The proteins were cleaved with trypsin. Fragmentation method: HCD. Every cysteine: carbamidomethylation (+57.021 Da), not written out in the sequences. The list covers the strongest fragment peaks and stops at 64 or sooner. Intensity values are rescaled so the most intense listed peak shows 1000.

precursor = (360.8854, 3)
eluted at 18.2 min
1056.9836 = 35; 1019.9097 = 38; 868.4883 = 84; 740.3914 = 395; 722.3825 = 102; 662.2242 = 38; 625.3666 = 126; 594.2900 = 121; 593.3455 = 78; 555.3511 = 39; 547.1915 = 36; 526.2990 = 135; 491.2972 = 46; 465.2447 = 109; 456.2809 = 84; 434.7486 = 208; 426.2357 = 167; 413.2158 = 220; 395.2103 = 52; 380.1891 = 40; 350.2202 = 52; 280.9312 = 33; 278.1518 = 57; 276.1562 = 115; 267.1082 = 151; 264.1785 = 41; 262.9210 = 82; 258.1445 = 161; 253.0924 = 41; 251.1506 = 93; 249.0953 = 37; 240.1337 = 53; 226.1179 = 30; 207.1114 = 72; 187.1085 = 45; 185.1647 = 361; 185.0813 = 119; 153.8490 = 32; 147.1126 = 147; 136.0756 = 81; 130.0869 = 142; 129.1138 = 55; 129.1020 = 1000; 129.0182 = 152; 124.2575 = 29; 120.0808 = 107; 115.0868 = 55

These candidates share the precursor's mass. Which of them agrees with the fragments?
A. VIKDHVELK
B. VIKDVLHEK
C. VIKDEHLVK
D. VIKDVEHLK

Answer: B, VIKDVLHEK. b and y ions matched to peaks: 8 for A, 11 for B, 8 for C and 9 for D.

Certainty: high
Peak assignments:
129.10,y1-18
740.39,y6
185.16,a2
413.22,y3
434.75,y7^2
426.24,y7-17^2
258.14,y2-18
267.11,internal HE
147.11,y1
130.09,y1-17
526.30,y4
625.37,y5
276.16,y2
465.24,internal DVLH
722.38,y6-18
251.15,internal LH
456.28,b4
868.49,y7
207.11,y3^2
350.22,internal VLH
555.35,b5